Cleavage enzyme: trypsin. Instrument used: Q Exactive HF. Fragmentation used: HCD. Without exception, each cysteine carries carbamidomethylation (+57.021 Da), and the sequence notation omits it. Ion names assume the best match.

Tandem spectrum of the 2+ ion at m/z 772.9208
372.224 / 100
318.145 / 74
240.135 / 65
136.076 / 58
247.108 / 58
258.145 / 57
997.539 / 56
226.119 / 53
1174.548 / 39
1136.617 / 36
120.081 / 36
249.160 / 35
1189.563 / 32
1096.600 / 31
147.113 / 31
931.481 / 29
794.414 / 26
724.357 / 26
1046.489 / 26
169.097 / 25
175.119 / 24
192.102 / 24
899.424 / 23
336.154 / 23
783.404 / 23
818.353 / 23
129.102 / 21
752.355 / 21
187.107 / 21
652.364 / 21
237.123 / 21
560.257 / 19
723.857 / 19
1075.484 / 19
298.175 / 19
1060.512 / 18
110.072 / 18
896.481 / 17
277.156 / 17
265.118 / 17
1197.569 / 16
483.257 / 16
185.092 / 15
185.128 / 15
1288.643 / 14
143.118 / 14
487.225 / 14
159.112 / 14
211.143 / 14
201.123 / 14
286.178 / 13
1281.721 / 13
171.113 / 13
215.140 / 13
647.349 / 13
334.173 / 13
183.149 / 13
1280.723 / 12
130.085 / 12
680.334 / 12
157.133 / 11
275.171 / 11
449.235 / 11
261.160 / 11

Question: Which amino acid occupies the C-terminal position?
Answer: K, lysine.

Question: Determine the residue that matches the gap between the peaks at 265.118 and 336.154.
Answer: The gap comes to 71.036. The residue that fits is alanine (A), residue mass 71.037.

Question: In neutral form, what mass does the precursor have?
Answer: Using (m/z − 1.00728) × 2, the mass is 1543.827 Da.

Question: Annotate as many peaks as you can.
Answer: 147.113 -> y1, 652.364 -> y5, 783.404 -> y6, 896.481 -> y7, 997.539 -> y8, 1096.600 -> y9, 1280.723 -> y11, 265.118 -> b2, 336.154 -> b3, 449.235 -> b4, 129.102 -> y1-H2O, 130.085 -> y1-NH3, 247.108 -> b2-H2O, 318.145 -> b3-H2O, 237.123 -> a2, 286.178 -> int. TAL, 136.076 -> Y immonium, 1281.721 -> y11 iso1

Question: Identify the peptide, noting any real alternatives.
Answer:
- YTALVTLMTQYIK - 0.99

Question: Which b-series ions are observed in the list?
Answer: b2, b3 and b4.

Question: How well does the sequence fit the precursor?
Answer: A theoretical m/z of 772.9233 puts the error at -3.2 ppm.